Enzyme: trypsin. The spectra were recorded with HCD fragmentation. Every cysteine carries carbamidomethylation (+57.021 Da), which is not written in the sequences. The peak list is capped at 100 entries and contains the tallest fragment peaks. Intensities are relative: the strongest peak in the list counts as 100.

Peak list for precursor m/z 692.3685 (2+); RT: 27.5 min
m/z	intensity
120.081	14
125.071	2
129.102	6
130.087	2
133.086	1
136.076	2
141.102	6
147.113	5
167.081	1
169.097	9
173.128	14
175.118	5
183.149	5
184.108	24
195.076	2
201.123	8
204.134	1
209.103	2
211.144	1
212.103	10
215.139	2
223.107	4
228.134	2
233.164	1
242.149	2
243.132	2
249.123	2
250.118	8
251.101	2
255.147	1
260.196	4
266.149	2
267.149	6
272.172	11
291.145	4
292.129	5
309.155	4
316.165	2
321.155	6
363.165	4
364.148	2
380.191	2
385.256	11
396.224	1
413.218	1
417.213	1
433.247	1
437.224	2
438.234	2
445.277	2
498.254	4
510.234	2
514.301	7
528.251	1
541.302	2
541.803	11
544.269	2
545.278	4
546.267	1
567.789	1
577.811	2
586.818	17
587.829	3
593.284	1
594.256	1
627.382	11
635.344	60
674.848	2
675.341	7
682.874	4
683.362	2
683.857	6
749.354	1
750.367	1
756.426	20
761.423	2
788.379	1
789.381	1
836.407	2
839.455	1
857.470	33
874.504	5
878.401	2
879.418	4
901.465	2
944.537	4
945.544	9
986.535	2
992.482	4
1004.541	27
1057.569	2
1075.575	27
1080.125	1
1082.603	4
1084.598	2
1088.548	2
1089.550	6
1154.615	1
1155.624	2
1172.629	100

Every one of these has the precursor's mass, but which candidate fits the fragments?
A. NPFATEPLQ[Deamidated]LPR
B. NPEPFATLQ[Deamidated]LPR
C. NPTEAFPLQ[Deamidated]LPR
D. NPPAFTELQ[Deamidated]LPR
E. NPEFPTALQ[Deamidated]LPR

D, namely NPPAFTELQ[Deamidated]LPR. b and y ions matched: 9 for A, 9 for B, 9 for C, 15 for D and 9 for E.

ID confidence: high, 99%
Peak annotations: 1172.629 y10, 635.344 y11++, 857.470 y7, 1004.541 y8, 1075.575 y9, 184.108 a2, 756.426 y6, 586.818 y10++, 120.081 immonium F, 627.382 y5, 385.256 y3, 272.172 y2, 212.103 b2, 169.097 internal PA, 514.301 y4, 141.102 internal PA-CO, 683.857 prec-NH3++, 292.129 b3-NH3, 183.149 internal LP-CO, 175.118 y1, 309.155 b3, 291.145 b3-H2O, 363.165 b4-NH3, 316.165 internal PAF, 195.076 b2-NH3, 1155.624 y10-H2O iso1, 683.362 prec-H2O++, 215.139 internal EL-CO, 249.123 internal FT, 510.234 b5-NH3, 266.149 internal PPA, 1057.569 y9-H2O, 986.535 y8-H2O, 577.811 y10-H2O++, 243.132 internal EL, 380.191 b4, 255.147 y2-NH3, 1154.615 y10-H2O, 211.144 internal LP, 839.455 y7-H2O, 417.213 internal PAFT, 413.218 internal PPAF